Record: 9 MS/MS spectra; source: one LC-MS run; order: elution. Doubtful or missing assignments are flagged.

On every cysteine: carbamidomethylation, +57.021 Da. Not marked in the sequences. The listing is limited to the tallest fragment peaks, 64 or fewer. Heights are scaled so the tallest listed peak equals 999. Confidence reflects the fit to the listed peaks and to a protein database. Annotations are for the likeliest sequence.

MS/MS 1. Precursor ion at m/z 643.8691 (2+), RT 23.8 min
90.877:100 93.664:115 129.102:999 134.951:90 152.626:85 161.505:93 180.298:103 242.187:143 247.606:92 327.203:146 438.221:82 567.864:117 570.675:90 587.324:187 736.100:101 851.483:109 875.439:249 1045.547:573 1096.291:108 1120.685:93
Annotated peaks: y8 875.44; y8^2+ 438.22; y10 1045.55; y11^2+ 587.32; b2 242.19; y1-H2O 129.10
Hits:
1. LKGLAEAEAKEK | strong
Mass error: -0.4 ppm | Cleavages seen: 3 of 11

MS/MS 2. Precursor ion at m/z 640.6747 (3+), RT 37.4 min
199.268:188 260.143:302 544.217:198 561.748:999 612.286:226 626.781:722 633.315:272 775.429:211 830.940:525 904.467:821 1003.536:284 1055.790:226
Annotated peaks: y6 633.32; y9 904.47; y10 1003.54; y16^2+ 830.94; b2 260.14
Hits:
1. MKVNGIHHVSALTADAQK | weak

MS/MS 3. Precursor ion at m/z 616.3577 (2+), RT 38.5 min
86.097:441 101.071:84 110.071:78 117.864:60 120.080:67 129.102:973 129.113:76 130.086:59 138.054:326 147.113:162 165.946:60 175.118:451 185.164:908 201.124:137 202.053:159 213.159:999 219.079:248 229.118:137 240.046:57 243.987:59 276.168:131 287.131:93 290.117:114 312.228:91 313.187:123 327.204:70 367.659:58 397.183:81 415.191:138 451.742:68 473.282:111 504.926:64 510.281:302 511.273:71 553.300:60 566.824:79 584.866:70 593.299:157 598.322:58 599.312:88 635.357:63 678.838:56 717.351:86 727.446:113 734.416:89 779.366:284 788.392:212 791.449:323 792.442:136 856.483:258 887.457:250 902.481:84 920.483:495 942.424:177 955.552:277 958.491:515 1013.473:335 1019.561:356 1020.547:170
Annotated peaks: y1 147.11; y5 635.36; y6 734.42; y7 791.45; y8 920.48; y9 1019.56; y9^2+ 510.28; y10^2+ 566.82; b2 213.16; b3 312.23; y1-H2O 129.10; y1-NH3 130.09; y7-CH4SO 727.45; y8-CH4SO 856.48; y8-H2O 902.48; y8-H2O^2+ 451.74; y9-CH4SO 955.55; a2 185.16; immonium L/I 86.10
Hits:
1. VLVEGVNM(+15.99)VKK | very strong
Mass error: +0.2 ppm | Cleavages seen: 7 of 10
Likely also present: FKAVAEDVAQR (2+), giving y1 175.12; b2 276.17; y4 473.28; y6 717.35; y7 788.39; y8 887.46; y9 958.49

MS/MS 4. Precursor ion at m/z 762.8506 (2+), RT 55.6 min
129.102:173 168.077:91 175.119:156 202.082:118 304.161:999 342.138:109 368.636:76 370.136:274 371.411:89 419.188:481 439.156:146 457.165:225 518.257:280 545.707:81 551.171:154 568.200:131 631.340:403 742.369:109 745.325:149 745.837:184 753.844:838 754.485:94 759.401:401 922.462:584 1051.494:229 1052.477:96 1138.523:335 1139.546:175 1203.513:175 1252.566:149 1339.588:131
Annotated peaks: y1 175.12; y2 304.16; y3 419.19; y4 518.26; y5 631.34; y6 759.40; y7 922.46; y8 1051.49; y10 1252.57; y6-NH3 742.37; b2-H2O 168.08; b4-NH3 370.14; b5-NH3 457.17; b11-H2O 1203.51; parent-H2O^2+ 753.84; internal-SN 202.08
Hits:
1. QGSNSEYQLVDER | very strong
Mass error: +0.9 ppm | Cleavages seen: 9 of 12

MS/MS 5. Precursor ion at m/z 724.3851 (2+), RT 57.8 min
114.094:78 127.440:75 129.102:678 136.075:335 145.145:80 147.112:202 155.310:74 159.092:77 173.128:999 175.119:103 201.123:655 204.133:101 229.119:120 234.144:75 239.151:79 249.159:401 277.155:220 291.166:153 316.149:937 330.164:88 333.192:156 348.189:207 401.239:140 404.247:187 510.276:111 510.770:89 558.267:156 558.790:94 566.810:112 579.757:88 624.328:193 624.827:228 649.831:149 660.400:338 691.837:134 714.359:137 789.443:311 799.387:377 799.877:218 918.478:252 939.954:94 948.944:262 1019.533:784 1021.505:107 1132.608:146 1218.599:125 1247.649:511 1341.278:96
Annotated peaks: y1 147.11; y2 204.13; y3 291.17; y4 404.25; y7 660.40; y8 789.44; y9 918.48; y10 1019.53; y10^2+ 510.28; y11 1132.61; y11^2+ 566.81; y12 1247.65; y12^2+ 624.33; b2 201.12; b3 316.15; y1-H2O 129.10; a2 173.13; internal-DI 229.12; internal-DIT 330.16; y12^2+ isotope 624.83
Hits:
1. TVDITEEGAKLSGK | very strong
Mass error: -0.6 ppm | Cleavages seen: 10 of 13

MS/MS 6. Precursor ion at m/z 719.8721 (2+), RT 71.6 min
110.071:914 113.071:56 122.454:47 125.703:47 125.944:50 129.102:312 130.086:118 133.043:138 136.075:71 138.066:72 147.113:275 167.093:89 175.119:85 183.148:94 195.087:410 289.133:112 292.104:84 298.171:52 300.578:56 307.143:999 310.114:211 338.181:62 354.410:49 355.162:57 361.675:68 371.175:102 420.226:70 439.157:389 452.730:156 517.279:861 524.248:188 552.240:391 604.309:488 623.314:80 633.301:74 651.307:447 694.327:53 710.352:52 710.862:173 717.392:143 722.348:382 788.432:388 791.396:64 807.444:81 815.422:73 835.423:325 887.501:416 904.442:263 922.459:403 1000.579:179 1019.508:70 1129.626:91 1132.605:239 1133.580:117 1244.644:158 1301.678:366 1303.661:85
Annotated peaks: y1 147.11; y2 307.14; y3 420.23; y4 517.28; y5 604.31; y6 717.39; y7 788.43; y8 887.50; y9 1000.58; y10 1129.63; y11 1244.64; y12 1301.68; b2 195.09; b3 310.11; b4 439.16; b5 552.24; b6 651.31; b7 722.35; b7^2+ 361.68; b8 835.42; b9 922.46; b10 1019.51; b11 1132.61; y1-H2O 129.10; y1-NH3 130.09; y2-H2O 289.13; b3-H2O 292.10; b6-H2O 633.30; b9-H2O 904.44; b9-H2O^2+ 452.73; a2 167.09; a5 524.25; a6 623.31; parent-H2O^2+ 710.86; internal-PIC 371.18; immonium H 110.07; immonium C(cam) 133.04
Hits:
1. HGDEIVALSPICK | very strong
Mass error: +0.7 ppm | Cleavages seen: 12 of 12

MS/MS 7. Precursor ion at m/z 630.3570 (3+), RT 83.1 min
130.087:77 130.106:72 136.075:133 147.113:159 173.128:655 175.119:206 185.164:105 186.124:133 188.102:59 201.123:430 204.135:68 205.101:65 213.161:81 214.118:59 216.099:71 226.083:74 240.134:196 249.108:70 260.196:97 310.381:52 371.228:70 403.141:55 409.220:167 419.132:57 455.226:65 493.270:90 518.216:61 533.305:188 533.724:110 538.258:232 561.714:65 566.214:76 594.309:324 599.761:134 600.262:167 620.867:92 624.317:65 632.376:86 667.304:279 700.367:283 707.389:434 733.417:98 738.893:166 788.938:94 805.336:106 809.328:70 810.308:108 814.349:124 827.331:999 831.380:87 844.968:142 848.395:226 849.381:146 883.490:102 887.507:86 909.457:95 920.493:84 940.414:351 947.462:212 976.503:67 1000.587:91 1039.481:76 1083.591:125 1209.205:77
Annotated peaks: y1 147.11; y5 493.27; y6 594.31; y7 707.39; y9 920.49; y14^2+ 738.89; y16^2+ 844.97; b2 201.12; b10 1083.59; y1-NH3 130.09; b10-H2O^2+ 533.31; b14-H2O^2+ 733.42; a2 173.13
Hits:
1. TVLVKEGIENVITSSTAK | strong
Mass error: -1.3 ppm | Cleavages seen: 8 of 17
Likely also present: LKEMMTNVICEESFR (3+), giving y1 175.12; b3 371.23; y3 409.22; y4 538.26; y5 667.30; y6 827.33; b7 848.40; y7 940.41; b8 947.46; y8 1039.48

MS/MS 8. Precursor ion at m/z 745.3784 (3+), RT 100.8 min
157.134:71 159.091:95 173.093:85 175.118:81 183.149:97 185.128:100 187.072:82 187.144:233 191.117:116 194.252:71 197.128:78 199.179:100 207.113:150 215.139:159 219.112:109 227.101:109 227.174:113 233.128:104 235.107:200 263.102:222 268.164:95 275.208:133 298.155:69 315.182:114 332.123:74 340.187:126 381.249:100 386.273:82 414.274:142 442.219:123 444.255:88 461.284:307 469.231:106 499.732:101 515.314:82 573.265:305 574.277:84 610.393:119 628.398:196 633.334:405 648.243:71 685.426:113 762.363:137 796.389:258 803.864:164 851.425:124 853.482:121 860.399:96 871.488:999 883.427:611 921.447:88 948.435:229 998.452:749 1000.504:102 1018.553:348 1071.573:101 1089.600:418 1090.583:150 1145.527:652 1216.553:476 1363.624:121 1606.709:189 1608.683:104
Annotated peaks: y2 275.21; y3 461.28; y5 633.33; y6 796.39; y7 883.43; y7^2+ 442.22; y8 998.45; y8^2+ 499.73; y9 1145.53; y9^2+ 573.27; y10 1216.55; y11 1363.62; y14 1606.71; y14^2+ 803.86; y15^2+ 860.40; b4 414.27; b5 515.31; b6 628.40; b7 685.43; b9 871.49; b10 1018.55; b11 1089.60; y3-NH3 444.26; b6-H2O 610.39; b9-H2O 853.48; b11-H2O 1071.57; a4 386.27; internal-AL-CO 157.13; internal-TA 173.09; internal-AL 185.13; internal-AD 187.07; internal-LT-CO 187.14; internal-FA-CO 191.12; internal-LT-H2O 197.13; internal-LT 215.14; internal-FA 219.11; internal-DF-CO 235.11; internal-DF 263.10; internal-WK 315.18; immonium W 159.09
Hits:
1. KTALTIGADFAFDSYGDWKK | very strong
Mass error: +3.5 ppm | Cleavages seen: 13 of 19

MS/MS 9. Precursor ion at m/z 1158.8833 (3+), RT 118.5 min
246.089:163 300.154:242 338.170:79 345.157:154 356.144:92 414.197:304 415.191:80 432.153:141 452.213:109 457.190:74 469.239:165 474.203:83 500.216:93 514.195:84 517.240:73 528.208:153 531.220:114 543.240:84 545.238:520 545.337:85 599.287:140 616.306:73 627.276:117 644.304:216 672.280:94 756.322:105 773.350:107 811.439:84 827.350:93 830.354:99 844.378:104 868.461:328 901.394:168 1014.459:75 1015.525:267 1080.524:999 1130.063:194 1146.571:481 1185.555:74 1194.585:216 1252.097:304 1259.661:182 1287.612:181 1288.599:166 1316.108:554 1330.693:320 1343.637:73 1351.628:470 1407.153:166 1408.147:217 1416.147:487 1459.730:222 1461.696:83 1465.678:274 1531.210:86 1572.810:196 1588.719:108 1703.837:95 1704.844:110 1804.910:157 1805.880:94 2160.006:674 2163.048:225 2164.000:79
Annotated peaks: y4 545.34; y6 811.44; y7 868.46; y8 1015.53; y9 1146.57; y10 1259.66; y11 1330.69; y12 1459.73; y13 1572.81; y14 1703.84; y15 1804.91; y18 2160.01; y18^2+ 1080.52; y19^2+ 1130.06; y20^2+ 1194.59; y21^2+ 1252.10; y22^2+ 1287.61; y23^2+ 1316.11; y24^2+ 1351.63; y25^2+ 1416.15; y26^2+ 1465.68; y27^2+ 1531.21; b3 300.15; b4 414.20; b5 545.24; b6 644.30; b7 773.35; b8 844.38; b9 901.39; y20-H2O^2+ 1185.56; y25-H2O^2+ 1407.15; b5-NH3 528.21; b6-NH3 627.28; b7-NH3 756.32; b8-NH3 827.35; a5 517.24; a6 616.31; internal-NM 246.09; internal-NMV 345.16; internal-PEE 356.14; internal-PEET 457.19; internal-NMVE 474.20; y14 isotope 1704.84
Hits:
1. DAINMVEAGADEVPEETMLEAIMFGHEEIKR | very strong
Mass error: +3.7 ppm | Cleavages seen: 22 of 30

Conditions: The sample analysed here came from Bacillus atrophaeus ATCC 9372. Sample details: strain: ATCC 9372; material: spores; extract: SDS-PAGE single band, trypsin digest. Enzyme: trypsin. Analysis was carried out on Q Exactive HF.